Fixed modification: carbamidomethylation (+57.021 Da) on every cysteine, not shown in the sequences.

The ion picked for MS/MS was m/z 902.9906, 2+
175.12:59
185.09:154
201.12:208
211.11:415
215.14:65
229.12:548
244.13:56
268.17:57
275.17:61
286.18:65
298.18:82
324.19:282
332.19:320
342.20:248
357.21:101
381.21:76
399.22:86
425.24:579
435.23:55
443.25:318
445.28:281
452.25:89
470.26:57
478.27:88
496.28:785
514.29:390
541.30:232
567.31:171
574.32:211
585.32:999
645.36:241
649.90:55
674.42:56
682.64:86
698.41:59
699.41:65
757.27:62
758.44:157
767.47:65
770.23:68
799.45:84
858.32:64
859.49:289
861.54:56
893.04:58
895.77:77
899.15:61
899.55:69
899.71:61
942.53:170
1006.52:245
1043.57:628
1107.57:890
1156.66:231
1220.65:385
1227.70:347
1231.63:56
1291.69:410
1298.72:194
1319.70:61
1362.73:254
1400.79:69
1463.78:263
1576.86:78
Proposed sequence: (+26)-TTLTAAITM(ox)TLAELGGAK
Probability correct: 90%
Runners-up: none
Modified residues: an acetaldehyde adduct on the N-terminus and oxidation on M9; Precursor error: +0.8 ppm; Intensity explained: 84%; Bonds covered: 14 of 17; Protein's organism: Synechocystis sp.; Measured neutral mass: 1803.967 Da; Residues whose order the peaks leave open: T1-T2, G16-K18
Fragment annotation: a2 = 201.12; b2-H2O = 211.11; internal TL = 215.14; b2 = 229.12; internal TAA = 244.13; internal LTA-H2O = 268.17; y3 = 275.17; internal LTA = 286.18; b3-H2O = 324.19; y4 = 332.19; b3 = 342.20; internal LTAA = 357.21; b4-H2O = 425.24; b4 = 443.25; y5 = 445.28; b5-H2O = 496.28; b5 = 514.29; b6-H2O = 567.31; y6 = 574.32; b6 = 585.32; y7 = 645.36; b7 = 698.41; y8 = 758.44; b8 = 799.45; y9 = 859.49; y10-CH4SO = 942.53; y10 = 1006.52; y11-CH4SO = 1043.57; y11 = 1107.57; y12-CH4SO = 1156.66; y12 = 1220.65; y13-CH4SO = 1227.70; y13 = 1291.69; y14-CH4SO = 1298.72; y14 = 1362.73; y15 = 1463.78; y16 = 1576.86

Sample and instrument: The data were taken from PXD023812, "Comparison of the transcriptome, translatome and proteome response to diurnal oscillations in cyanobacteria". The sample originates from Synechocystis sp. PCC 6803 substr. GT-I. The sample: strain: PCC 6803 substrain GT-I; material: cells; medium: BG-11; setting: turbidostat photobioreactor, artificial day-night light regime, 7% CO2. Peptides were produced with trypsin as the protease. Data were collected with HCD fragmentation on Q Exactive HF.